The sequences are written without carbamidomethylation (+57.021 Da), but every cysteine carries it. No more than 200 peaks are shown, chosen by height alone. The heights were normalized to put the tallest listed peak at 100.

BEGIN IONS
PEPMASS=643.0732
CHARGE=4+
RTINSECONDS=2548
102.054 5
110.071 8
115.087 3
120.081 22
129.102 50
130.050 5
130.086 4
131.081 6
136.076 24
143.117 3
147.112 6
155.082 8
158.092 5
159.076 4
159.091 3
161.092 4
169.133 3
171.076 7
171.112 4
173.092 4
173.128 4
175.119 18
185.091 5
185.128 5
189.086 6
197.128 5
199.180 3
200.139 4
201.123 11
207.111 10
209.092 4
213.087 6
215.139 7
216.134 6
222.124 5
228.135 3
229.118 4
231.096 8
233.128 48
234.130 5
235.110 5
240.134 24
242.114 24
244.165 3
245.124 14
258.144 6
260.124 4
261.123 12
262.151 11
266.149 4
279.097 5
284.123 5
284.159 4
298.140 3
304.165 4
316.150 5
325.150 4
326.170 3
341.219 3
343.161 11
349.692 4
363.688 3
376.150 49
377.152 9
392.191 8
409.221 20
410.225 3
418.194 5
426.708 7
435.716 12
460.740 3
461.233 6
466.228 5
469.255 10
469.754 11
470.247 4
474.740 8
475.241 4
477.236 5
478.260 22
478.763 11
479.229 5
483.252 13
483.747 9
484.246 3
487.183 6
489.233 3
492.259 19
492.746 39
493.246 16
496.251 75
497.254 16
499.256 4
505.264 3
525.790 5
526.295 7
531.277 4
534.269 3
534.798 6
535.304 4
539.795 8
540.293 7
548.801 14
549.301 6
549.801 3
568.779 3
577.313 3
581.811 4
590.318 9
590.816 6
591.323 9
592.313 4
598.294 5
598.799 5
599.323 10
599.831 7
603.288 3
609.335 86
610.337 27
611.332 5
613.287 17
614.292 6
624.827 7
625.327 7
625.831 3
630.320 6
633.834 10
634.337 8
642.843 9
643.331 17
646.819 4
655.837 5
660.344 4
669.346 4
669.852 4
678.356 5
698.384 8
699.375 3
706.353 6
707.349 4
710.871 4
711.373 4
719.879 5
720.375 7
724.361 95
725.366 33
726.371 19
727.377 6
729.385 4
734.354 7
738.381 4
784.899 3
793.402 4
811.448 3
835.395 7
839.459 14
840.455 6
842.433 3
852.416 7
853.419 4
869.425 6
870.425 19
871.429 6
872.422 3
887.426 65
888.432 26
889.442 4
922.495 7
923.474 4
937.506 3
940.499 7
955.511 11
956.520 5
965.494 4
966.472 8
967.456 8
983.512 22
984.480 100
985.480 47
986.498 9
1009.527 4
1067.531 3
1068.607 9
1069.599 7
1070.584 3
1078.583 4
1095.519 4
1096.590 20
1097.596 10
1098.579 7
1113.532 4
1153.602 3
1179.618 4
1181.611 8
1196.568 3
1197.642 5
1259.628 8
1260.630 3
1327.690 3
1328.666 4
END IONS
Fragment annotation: y(1) +R (175.12) | y(2) +S (262.15) | y(3) +F (409.22) | y(4) +S (496.25) | y(5) +L (609.34) | y(6) +D (724.36) | y(7) +Y (887.43) | y(8) +P (984.48) | y(8)²⁺ (492.75) | b(2) +EK (258.14) | b(7) (870.43) | b(7)²⁺ (435.72) | b(8) +I (983.51) | b(8)²⁺ (492.26) | b(9) +L (1096.59) | b(9)²⁺ (548.80) | b(10) +T (1197.64) | b(10)²⁺ (599.32) | b(12)²⁺ +SA (678.36) | b(14)²⁺ +TE (793.40) | y(1)-NH3 (158.09) | y(2)-NH3 (245.12) | y(3)-NH3 (392.19) | y(4)-NH3 (479.23) | y(5)-NH3 (592.31) | y(6)-H2O (706.35) | y(8)-NH3 (967.46) | y(9)-H2O (1095.52) | y(10)-H2O (1196.57) | b(2)-H2O (240.13) | b(7)-H2O (852.42) | b(7)-H2O²⁺ (426.71) | b(8)-H2O (965.49) | b(8)-H2O²⁺ (483.25) | b(8)-NH3²⁺ (483.75) | b(9)-H2O (1078.58) | b(9)-H2O²⁺ (539.80) | b(10)-H2O²⁺ (590.32) | b(11)-H2O²⁺ (633.83) | b(13)-H2O²⁺ (719.88) | b(13)-NH3²⁺ (720.38) | a(1) (102.05) | a(7) (842.43) | a(8) (955.51) | SA-CO internal (131.08) | AT-H2O internal (155.08) | SA internal (159.08) | TS-CO internal (161.09) | TS-H2O internal (171.08) | AT internal (173.09) | LS-CO internal (173.13) | TS internal (189.09) | LT-H2O internal (197.13) | NI-CO internal (200.14) | LS internal (201.12) | SF-CO internal (207.11) | TE-H2O internal (213.09) | LT internal (215.14) | NI internal (228.14) | DL internal (229.12) | TE internal (231.10) | PY-CO internal (233.13) | SF internal (235.11) | TSA-H2O internal (242.11) | TSA internal (260.12) | PY internal (261.12) | YD internal (279.10) | DLS-H2O internal (298.14) | DLS internal (316.15) | NIL internal (341.22) | PYD internal (376.15) | PYDL internal (489.23) | PRMNN internal (613.29) | PRMNNI internal (726.37) | immonium F (120.08) | immonium Y (136.08) | PY-CO internal isotope (234.13) | PYD internal isotope (377.15) | y(3) isotope (410.23) | b(8)-NH3²⁺ isotope (484.25) | y(8)²⁺ isotope (493.25) | y(4) isotope (497.25) | b(9)-H2O²⁺ isotope (540.29) | b(9)²⁺ isotope (549.30) | b(9)²⁺ 2nd isotope (549.80) | b(10)-H2O²⁺ isotope (590.82) | y(5) isotope (610.34) | PRMNN internal isotope (614.29) | b(11)-H2O²⁺ isotope (634.34) | y(6) isotope (725.37) | PRMNNI internal isotope (727.38) | b(7)-H2O isotope (853.42) | b(7) isotope (871.43) | y(7) isotope (888.43) | y(7) 2nd isotope (889.44) | a(8) isotope (956.52) | y(8) isotope (985.48) | b(9) isotope (1097.60)
ID: EKPRMNNILTSATEPYDLSFSR
Confidence in the match: firm
Alternatives: none in contention
Modifications: none
Elemental formula: C111H177N31O37S
Calculated mass: 2568.2642 Da
Neutral mass: 2568.264 Da

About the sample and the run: Sample conditions: run type: standard. Ion dissociation was performed by HCD. Sample: chemically synthesised peptides.